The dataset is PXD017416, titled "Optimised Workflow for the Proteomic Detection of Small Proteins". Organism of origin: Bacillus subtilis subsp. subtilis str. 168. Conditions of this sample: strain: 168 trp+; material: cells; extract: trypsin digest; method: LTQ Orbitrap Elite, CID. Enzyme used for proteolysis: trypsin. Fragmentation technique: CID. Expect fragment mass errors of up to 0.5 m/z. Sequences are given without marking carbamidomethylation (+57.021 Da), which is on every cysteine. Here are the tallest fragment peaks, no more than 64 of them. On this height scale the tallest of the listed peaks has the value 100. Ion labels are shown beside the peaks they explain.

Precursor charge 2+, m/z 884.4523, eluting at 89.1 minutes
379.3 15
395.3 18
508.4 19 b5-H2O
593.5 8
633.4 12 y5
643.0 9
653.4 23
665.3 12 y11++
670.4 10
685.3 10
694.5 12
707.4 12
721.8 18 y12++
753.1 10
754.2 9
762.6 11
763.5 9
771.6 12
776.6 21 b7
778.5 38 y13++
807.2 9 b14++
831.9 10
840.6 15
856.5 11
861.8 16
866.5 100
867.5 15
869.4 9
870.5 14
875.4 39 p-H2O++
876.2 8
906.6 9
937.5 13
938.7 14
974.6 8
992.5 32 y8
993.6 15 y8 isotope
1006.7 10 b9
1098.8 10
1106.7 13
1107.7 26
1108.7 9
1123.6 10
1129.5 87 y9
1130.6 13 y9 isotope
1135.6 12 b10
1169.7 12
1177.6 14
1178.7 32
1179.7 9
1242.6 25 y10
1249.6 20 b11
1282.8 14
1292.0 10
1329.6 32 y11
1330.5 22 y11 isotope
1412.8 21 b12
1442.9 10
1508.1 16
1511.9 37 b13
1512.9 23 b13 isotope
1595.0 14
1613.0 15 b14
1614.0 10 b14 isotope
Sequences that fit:
1) VIILSIHDDENYVTH: high, 99%
Elemental formula: C79H122N20O26; Monoisotopic mass: 1766.8839 Da; Error: +3.5 ppm; Matched intensity: 47%; Bond coverage: 12 of 14; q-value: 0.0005; Protein match: Transcriptional regulatory protein DegU (degU, P13800); Location: 80-94; Species: Bacillus subtilis; Measured neutral mass: 1766.890 Da; Cleavage: one end was not made by the enzyme